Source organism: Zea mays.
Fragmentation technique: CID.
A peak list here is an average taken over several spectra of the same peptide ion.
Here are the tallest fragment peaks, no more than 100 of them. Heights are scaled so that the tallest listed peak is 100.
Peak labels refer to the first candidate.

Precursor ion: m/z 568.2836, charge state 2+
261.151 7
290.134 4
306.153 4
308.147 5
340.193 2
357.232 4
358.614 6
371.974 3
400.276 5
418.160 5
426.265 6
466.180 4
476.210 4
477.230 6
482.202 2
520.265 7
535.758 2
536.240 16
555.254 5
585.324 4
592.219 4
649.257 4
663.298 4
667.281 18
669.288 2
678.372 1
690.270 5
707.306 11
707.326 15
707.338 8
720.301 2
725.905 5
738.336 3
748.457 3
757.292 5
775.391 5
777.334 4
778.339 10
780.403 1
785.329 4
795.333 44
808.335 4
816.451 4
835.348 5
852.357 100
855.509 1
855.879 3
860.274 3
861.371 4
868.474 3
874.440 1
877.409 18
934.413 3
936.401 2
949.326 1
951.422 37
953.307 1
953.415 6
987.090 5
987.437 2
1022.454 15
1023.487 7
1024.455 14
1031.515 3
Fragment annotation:
- y(2) +MR, 306.153
- y(4) +TE, 536.240
- y(5) +M, 667.281
- y(7) +GA, 795.333
- y(8) +G, 852.357
- y(9) +V, 951.422
- y(9)(2+), 476.210
- y(10) +A, 1022.454
- y(3)-NH3, 418.160
- y(5)-H2O, 649.257
- y(6)-H2O, 720.301
- y(7)-H2O, 777.334
Interpretation: LAVGGAMTEMR [99%]
Mods: none; Formula: C46H82N14O15S2; Matched intensity: 50%; Bond coverage: 7 of 10; Residues the ladder does not order: G5-A6, T8-E9, M10-R11